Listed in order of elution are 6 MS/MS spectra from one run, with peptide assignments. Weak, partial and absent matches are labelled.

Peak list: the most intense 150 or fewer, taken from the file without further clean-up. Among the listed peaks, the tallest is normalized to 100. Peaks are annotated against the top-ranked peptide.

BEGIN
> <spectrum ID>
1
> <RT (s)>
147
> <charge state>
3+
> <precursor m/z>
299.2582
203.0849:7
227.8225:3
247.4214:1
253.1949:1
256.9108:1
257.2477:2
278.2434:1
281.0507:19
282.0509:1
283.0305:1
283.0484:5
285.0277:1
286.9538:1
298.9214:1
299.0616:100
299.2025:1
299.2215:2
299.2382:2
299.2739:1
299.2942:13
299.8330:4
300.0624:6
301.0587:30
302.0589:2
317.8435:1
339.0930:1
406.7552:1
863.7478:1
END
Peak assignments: nothing assigned
Best hit: unknown

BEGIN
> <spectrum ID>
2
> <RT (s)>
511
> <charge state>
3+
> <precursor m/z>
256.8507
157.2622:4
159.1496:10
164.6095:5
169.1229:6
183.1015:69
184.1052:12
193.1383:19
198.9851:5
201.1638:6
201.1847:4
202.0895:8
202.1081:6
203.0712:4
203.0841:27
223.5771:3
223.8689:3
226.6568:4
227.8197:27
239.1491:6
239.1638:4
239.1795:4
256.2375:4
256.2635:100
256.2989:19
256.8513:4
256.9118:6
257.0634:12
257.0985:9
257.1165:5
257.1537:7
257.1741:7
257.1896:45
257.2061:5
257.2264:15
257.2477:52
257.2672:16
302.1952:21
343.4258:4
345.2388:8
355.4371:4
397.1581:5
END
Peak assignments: nothing assigned
Best hit: unknown

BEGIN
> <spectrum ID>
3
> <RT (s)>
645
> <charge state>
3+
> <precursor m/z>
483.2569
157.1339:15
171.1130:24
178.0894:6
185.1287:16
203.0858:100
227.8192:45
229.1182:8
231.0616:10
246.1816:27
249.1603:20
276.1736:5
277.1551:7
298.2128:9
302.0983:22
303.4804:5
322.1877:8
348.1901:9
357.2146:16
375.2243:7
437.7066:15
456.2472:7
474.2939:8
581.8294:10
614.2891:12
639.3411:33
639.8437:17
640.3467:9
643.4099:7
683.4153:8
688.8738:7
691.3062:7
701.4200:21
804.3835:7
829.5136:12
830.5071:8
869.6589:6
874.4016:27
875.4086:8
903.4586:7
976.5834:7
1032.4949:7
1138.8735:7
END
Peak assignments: 614.2891 y5, 874.4016 y7, 437.7066 y7++, 277.1551 b2, 348.1901 b3, 249.1603 a2, 875.4086 y7 M+1
Best hit: YLALIPYTDNHK (likely, 70%)

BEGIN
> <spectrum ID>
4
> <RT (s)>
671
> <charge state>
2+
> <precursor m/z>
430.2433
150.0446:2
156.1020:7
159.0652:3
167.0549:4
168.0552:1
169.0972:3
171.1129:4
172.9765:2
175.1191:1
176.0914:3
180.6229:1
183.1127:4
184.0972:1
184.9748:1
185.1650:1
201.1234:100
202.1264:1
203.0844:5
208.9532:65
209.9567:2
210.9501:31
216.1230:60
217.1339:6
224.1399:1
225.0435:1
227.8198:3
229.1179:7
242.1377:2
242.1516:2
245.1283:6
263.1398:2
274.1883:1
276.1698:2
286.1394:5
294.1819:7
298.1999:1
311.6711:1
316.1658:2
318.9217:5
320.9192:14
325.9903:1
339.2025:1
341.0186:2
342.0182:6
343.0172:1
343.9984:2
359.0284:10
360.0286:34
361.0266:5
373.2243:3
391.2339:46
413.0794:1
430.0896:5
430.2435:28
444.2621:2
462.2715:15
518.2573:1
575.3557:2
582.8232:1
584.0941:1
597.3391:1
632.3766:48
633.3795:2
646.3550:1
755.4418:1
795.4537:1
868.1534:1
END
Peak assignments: nothing assigned
Best hit: unassigned

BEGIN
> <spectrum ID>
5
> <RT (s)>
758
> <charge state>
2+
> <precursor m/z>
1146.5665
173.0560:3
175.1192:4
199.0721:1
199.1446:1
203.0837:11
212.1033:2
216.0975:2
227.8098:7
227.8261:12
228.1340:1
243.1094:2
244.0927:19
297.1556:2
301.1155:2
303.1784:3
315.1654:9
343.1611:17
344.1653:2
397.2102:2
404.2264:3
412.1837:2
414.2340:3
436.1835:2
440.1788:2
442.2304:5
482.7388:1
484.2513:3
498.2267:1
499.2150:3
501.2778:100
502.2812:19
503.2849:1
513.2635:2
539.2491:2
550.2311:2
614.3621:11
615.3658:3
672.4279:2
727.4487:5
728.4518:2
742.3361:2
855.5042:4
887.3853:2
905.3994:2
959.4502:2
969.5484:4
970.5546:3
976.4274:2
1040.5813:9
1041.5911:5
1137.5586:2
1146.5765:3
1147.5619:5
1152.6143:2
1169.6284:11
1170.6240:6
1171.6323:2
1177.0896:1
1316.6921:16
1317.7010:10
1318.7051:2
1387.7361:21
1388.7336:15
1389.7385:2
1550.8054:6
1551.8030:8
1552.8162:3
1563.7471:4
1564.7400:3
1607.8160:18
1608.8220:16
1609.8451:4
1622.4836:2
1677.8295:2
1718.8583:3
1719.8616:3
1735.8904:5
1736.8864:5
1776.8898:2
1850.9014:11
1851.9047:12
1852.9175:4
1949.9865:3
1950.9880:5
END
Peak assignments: nothing assigned
Best hit: no confident match

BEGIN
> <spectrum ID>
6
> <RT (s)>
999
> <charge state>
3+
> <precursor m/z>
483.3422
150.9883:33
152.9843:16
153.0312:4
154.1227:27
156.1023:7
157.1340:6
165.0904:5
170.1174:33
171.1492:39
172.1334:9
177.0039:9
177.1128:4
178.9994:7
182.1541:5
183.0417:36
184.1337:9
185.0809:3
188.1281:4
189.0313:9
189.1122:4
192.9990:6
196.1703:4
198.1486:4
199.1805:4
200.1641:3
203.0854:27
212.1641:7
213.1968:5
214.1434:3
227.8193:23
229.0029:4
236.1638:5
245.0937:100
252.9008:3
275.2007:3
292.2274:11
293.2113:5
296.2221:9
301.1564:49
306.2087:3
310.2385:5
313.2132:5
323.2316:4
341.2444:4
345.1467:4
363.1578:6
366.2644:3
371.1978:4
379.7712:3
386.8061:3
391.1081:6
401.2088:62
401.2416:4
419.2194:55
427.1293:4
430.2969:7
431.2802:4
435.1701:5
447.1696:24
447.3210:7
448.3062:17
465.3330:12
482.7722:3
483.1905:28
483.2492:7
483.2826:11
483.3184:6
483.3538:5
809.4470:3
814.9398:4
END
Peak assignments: nothing assigned
Best hit: unknown

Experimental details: The proteins had been digested by trypsin. Instrument: Orbitrap Exploris 240.